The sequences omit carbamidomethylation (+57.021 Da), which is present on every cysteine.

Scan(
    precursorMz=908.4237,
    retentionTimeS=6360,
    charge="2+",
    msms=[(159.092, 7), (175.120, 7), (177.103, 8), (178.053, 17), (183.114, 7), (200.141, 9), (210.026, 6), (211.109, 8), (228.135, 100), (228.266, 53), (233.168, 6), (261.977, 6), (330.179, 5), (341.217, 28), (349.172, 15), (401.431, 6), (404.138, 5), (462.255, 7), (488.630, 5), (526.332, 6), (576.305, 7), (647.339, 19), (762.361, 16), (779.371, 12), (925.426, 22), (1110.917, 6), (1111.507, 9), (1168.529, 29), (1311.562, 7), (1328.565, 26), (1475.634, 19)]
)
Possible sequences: {"LNLFCGWYDANLSDK": "99%"}
Mods: only the fixed ones
Molecular formula: C82H118N20O25S
Calculated mass: 1814.8298 Da
Error: +1.7 ppm
Bonds covered: 11 of 14
Precursor neutral mass: 1814.833 Da
Fragment ions: 349.172 = y_3, 462.255 = y_4, 576.305 = y_5, 647.339 = y_6, 762.361 = y_7, 925.426 = y_8, 1111.507 = y_9, 1168.529 = y_10, 1328.565 = y_11, 1475.634 = y_12, 228.135 = b_2, 341.217 = b_3, 211.109 = b_2-NH3, 200.141 = a_2, 404.138 = int(CGW), 159.092 = imm(W)

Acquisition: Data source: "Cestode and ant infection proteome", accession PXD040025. The analysed material came from Temnothorax nylanderi. Enzymatic digestion was performed using trypsin. Fragmentation: HCD; instrument: Q Exactive HF.